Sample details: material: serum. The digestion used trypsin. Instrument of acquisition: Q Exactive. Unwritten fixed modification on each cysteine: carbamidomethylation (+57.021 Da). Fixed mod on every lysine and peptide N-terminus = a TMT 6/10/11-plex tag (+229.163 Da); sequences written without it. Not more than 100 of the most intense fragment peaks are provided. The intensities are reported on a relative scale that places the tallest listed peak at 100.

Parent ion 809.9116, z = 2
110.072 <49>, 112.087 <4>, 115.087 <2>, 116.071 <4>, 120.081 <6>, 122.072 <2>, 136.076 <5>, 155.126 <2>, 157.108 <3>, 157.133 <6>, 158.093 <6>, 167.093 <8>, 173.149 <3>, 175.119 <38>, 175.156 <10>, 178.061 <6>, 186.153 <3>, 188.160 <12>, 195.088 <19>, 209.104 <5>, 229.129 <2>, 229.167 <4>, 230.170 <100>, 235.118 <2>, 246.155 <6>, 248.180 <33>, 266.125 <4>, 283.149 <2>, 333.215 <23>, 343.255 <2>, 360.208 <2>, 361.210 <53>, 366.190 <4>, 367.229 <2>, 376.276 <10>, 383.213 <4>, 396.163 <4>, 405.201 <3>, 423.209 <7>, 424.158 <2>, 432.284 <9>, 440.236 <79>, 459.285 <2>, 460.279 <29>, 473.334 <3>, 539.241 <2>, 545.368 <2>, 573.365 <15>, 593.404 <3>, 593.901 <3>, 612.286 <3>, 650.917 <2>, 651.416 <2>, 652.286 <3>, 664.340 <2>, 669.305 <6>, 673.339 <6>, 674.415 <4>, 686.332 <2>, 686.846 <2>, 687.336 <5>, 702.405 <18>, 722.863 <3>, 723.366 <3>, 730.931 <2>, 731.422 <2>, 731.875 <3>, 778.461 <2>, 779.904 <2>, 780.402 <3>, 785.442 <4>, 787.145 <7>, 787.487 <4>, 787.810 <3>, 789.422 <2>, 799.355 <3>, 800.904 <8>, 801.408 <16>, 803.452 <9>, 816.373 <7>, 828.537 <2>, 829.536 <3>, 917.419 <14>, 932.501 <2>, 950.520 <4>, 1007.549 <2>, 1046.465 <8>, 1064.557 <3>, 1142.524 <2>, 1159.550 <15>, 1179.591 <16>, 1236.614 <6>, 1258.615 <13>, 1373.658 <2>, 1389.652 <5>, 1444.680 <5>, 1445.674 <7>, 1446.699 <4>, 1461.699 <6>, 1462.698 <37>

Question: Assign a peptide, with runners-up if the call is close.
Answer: {"MVLETFGGDGHAR": "99%"}

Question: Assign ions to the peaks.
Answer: 175.119 = y1 +R; 246.155 = y2 +A; 383.213 = y3 +H; 440.236 = y4 +G; 612.286 = y6 +GD; 669.305 = y7 +G; 816.373 = y8 +F; 917.419 = y9 +T; 1046.465 = y10 +E; 1159.550 = y11 +L; 1258.615 = y12 +V; 361.210 = b1 +M; 460.279 = b2 +V; 573.365 = b3 +L; 702.405 = b4 +E; 803.452 = b5 +T; 950.520 = b6 +F; 1007.549 = b7 +G; 1064.557 = b8 +G; 1179.591 = b9 +D; 1236.614 = b10 +G; 687.336 = b11(2+) +H; 722.863 = b12(2+) +A; 157.108 = y1-H2O; 158.093 = y1-NH3; 229.129 = y2-NH3; 366.190 = y3-NH3; 423.209 = y4-NH3; 799.355 = y8-NH3; 1142.524 = y11-NH3; 785.442 = b5-H2O; 333.215 = a1; 432.284 = a2; 545.368 = a3; 674.415 = a4; 800.904 = precursor-H2O(2+); 167.093 = int(GH-CO); 195.088 = int(GH); 209.104 = int(HA); 266.125 = int(GHA); 110.072 = Imm-H; 112.087 = Imm-R-NH3; 120.081 = Imm-F; 230.170 = intact tag; 723.366 = b12(2+)+i

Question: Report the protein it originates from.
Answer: Fibrinogen alpha chain (FGA, P02672), residues 262 to 274.

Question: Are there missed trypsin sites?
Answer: Count: 0.

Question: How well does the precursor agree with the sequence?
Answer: Using the theoretical m/z of 809.9141, one obtains an error of -3.1 ppm.

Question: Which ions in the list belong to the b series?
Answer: b1, b2, b3, b4, b5, b6, b7, b8, b9, b10, b11 and b12.